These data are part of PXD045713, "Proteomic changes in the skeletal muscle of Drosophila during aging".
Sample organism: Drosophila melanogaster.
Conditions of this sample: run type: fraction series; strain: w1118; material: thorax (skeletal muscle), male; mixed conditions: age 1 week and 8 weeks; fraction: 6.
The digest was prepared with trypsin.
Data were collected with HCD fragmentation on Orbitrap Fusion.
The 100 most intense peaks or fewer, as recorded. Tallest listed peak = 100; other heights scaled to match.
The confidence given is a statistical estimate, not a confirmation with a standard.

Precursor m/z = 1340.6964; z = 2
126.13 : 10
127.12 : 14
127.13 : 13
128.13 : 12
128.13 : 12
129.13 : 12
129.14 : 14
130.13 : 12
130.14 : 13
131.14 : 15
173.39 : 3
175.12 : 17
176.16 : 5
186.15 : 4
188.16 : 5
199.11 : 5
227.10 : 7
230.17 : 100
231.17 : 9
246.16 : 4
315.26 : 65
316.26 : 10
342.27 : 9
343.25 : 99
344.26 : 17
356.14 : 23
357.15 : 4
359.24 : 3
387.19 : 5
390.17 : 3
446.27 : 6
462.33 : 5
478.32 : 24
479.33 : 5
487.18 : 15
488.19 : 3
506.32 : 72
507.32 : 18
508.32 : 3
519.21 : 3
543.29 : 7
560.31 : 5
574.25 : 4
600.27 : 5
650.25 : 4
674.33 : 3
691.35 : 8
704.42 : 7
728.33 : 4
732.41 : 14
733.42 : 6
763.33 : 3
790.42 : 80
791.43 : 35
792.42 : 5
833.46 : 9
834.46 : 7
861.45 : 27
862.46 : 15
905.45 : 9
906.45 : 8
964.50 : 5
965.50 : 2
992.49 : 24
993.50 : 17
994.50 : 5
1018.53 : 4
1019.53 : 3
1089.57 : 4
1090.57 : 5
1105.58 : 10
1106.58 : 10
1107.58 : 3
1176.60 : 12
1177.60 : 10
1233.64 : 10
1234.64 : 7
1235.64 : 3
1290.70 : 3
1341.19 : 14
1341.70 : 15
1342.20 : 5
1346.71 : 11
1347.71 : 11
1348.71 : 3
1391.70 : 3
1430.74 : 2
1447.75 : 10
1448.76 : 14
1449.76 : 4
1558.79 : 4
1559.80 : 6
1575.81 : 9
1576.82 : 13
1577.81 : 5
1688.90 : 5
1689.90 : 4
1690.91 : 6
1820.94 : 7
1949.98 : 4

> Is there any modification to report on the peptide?
Affirmative: a TMT 6/10/11-plex tag on the N-terminus.

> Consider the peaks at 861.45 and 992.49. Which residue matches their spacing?
For a gap of 131.04, the match is methionine (M), with residue mass 131.04.

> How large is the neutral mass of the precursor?
The m/z less the proton mass (1.00728), all multiplied by 2, is 2679.378 Da.

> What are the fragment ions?
175.12 -> y1 +R, 246.16 -> y2 +A, 359.24 -> y3 +I, 446.27 -> y4 +S, 560.31 -> y5 +N, 691.35 -> y6 +M, 790.42 -> y7 +V, 905.45 -> y8 +D, 1018.53 -> y9 +I, 1089.57 -> y10 +A, 1176.60 -> y11 +S, 1346.71 -> y13 +GI, 1447.75 -> y14 +T, 1575.81 -> y15 +Q, 1688.90 -> y16 +I, 343.25 -> b1 +[TMT6plex]-I, 506.32 -> b2 +Y, 732.41 -> b4 +PE, 861.45 -> b5 +E, 992.49 -> b6 +M, 1105.58 -> b7 +I, 1233.64 -> b8 +Q, 1391.70 -> b10 +TG, 543.29 -> y5-NH3, 674.33 -> y6-NH3, 1430.74 -> y14-NH3, 1558.79 -> y15-NH3, 315.26 -> a1, 478.32 -> a2, 704.42 -> a4, 833.46 -> a5, 964.50 -> a6, 199.11 -> int. PE-CO, 227.10 -> int. PE, 356.14 -> int. PEE, 387.19 -> int. SAID, 390.17 -> int. YPE, 487.18 -> int. PEEM, 519.21 -> int. YPEE, 600.27 -> int. PEEMI, 728.33 -> int. PEEMIQ, 230.17 -> whole tag, 126.13 -> tag reporter, 127.12 -> tag reporter, 127.13 -> tag reporter, 128.13 -> tag reporter, 128.13 -> tag reporter, 129.13 -> tag reporter, 129.14 -> tag reporter, 130.13 -> tag reporter, 130.14 -> tag reporter, 131.14 -> tag reporter, 231.17 -> whole tag M+1, 316.26 -> a1 M+1, 344.26 -> b1 M+1, 357.15 -> int. PEE M+1, 479.33 -> a2 M+1, 488.19 -> int. PEEM M+1, 507.32 -> b2 M+1, 508.32 -> b2 M+2, 733.42 -> b4 M+1, 791.43 -> y7 M+1, 792.42 -> y7 M+2, 834.46 -> a5 M+1, 862.46 -> b5 M+1, 906.45 -> y8 M+1, 965.50 -> a6 M+1, 993.50 -> b6 M+1, 994.50 -> b6 M+2, 1019.53 -> y9 M+1, 1090.57 -> y10 M+1, 1106.58 -> b7 M+1, 1107.58 -> b7 M+2, 1177.60 -> y11 M+1, 1234.64 -> b8 M+1, 1235.64 -> b8 M+2, 1347.71 -> y13 M+1, 1348.71 -> y13 M+2, 1448.76 -> y14 M+1, 1449.76 -> y14 M+2, 1559.80 -> y15-NH3 M+1, 1576.82 -> y15 M+1, 1577.81 -> y15 M+2, 1689.90 -> y16 M+1, 1690.91 -> y16 M+2

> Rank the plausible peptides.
{"[TMT6plex]-IYPEEMIQTGISAIDVMNSIAR": "almost certain"}

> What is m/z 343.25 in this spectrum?
The peak at m/z 343.25 comes from b1, that is, the first residue (I), charge 1+.

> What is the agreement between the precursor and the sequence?
From the calculated m/z, 1340.6980, an error of -1.2 ppm follows.

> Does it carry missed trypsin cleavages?
Zero.

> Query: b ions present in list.
b1, b2, b4, b5, b6, b7, b8 and b10.